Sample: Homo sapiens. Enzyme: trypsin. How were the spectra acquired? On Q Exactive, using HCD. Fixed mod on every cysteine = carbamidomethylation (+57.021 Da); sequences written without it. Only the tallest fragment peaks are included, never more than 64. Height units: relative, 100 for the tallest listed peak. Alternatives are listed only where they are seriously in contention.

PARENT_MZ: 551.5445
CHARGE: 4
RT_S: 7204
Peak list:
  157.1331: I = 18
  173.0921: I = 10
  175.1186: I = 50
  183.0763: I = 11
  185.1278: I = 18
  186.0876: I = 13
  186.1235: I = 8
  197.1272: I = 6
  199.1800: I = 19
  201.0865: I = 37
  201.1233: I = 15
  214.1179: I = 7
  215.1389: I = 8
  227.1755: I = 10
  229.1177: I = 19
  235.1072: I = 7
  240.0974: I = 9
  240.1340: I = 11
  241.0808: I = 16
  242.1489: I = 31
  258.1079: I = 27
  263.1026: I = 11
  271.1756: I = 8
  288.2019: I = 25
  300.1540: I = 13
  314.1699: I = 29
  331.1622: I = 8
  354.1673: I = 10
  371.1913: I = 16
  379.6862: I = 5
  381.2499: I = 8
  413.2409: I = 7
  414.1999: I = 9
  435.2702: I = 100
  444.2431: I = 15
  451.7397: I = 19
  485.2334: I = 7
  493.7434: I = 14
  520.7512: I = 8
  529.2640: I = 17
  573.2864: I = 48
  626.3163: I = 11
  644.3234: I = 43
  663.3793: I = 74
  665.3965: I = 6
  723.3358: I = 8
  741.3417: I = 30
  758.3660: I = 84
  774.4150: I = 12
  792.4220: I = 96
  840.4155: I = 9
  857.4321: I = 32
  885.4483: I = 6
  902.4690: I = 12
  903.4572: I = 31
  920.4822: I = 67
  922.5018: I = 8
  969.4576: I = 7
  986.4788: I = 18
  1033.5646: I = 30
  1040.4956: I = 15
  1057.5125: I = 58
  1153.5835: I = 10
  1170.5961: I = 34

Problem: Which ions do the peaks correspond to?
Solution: y(1)+ +R = 175.1186, y(2)+ +L = 288.2019, y(3)+ +F = 435.2702, y(5)+ +ID = 663.3793, y(6)+ +E = 792.4220, y(7)+ +Q = 920.4822, y(8)+ +I = 1033.5646, b(3)+ +KSD = 331.1622, b(4)+ +L = 444.2431, b(5)+ +E = 573.2864, b(6)+ +A = 644.3234, b(7)+ +N = 758.3660, b(7)++ = 379.6862, b(8)+ +V = 857.4321, b(9)+ +E = 986.4788, b(9)++ = 493.7434, b(10)+ +A = 1057.5125, b(10)++ = 529.2640, b(11)+ +L = 1170.5961, y(2)-NH3+ = 271.1756, y(6)-H2O+ = 774.4150, y(7)-H2O+ = 902.4690, y(7)-NH3+ = 903.4572, y(7)-H2O++ = 451.7397, b(6)-H2O+ = 626.3163, b(7)-NH3+ = 741.3417, b(8)-NH3+ = 840.4155, b(9)-NH3+ = 969.4576, b(9)-NH3++ = 485.2334, b(10)-NH3+ = 1040.4956, b(10)-NH3++ = 520.7512, internal AL-CO = 157.1331, internal EA-CO = 173.0921, internal EA-H2O = 183.0763, internal AL = 185.1278, internal AN = 186.0876, internal NV-CO = 186.1235, internal LI-CO = 199.1800, internal EA = 201.0865, internal DL-CO = 201.1233, internal NV = 214.1179, internal LI = 227.1755, internal DL = 229.1177, internal DF-CO = 235.1072, internal QE-H2O = 240.0974, internal IQ = 242.1489, internal QE = 258.1079, internal DF = 263.1026, internal VEA = 300.1540, internal LEA = 314.1699, internal IQE = 371.1913, internal VEAL = 413.2409, internal EANV = 414.1999

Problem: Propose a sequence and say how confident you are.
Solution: KSDLEANVEALIQEIDFLR
ID confidence: high

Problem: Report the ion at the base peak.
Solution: m/z: 435.2702 | Ion: y(3)+ | Description: the last 3 residues (FLR), charge 1+

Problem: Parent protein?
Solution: Keratin, type II cuticular Hb3 (KRT83, P78385), residues 227 to 245 (not unique: other genes encoding it, 2).

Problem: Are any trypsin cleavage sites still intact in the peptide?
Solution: 1; cleavage was missed after K1.